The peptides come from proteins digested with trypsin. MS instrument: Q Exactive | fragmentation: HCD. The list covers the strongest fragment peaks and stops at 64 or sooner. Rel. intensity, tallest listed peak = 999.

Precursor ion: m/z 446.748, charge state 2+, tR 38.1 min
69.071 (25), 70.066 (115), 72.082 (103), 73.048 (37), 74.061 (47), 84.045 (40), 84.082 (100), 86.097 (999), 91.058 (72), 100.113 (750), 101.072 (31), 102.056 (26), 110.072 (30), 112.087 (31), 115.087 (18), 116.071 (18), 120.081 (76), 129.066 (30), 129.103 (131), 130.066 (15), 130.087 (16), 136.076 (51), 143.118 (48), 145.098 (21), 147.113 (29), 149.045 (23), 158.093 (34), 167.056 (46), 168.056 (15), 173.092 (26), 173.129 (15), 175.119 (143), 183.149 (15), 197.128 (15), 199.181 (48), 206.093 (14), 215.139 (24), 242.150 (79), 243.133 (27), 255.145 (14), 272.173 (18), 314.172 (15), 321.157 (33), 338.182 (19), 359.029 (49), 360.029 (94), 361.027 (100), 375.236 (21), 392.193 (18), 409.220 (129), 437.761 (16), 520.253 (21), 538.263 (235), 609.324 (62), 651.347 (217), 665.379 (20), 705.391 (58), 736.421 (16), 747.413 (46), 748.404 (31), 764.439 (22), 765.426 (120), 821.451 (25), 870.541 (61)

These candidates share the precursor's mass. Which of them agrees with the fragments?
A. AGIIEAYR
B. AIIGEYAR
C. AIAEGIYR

AGIIEAYR (A).

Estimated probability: 99%
What each peak is: Imm-E-H2O at 84.045, Imm-L/I at 86.097, a2+ at 101.072, Imm-E at 102.056, Imm-R-NH3 at 112.087, b2+ at 129.066, Imm-Y at 136.076, y1-NH3+ at 158.093, y1+ at 175.119, int(IE-CO) at 215.139, b3+ at 242.150, int(IE) at 243.133, int(IEA) at 314.172, y2-NH3+ at 321.157, y2+ at 338.182, y3-NH3+ at 392.193, y3+ at 409.220, y4-H2O+ at 520.253, y4+ at 538.263, y5+ at 651.347, y6+ at 764.439, y7+ at 821.451